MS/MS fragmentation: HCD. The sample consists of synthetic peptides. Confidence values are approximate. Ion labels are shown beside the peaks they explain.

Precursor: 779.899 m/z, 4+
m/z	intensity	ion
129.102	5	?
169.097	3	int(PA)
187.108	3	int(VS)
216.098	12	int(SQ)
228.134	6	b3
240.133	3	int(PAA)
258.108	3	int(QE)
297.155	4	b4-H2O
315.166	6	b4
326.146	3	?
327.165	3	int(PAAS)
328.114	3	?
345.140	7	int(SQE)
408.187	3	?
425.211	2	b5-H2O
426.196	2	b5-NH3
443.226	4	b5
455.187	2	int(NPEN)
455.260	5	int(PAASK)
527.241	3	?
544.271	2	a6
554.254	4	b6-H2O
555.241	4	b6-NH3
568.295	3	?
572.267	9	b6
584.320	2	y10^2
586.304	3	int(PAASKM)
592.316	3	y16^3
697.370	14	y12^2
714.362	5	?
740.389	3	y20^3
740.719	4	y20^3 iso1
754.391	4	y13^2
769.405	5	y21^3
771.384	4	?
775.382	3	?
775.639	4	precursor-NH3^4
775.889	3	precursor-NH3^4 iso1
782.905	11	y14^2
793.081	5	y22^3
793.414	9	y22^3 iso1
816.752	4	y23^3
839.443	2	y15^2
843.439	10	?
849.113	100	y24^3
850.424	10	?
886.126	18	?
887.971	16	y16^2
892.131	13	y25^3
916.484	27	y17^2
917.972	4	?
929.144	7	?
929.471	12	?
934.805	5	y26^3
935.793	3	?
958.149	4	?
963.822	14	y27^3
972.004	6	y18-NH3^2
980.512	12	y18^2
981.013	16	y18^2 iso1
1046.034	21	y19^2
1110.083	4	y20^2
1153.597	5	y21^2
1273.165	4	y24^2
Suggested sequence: AGVSQEPAASKMQGPLGNPENMVQLRPGPR
Estimated probability: 0.99
Modifications: none | Share of listed intensity explained: 80% | Bond coverage: 17 of 29 | Precursor neutral mass: 3115.567 Da | Residues the ladder does not order: A1-V3, P19-E20, N21-R30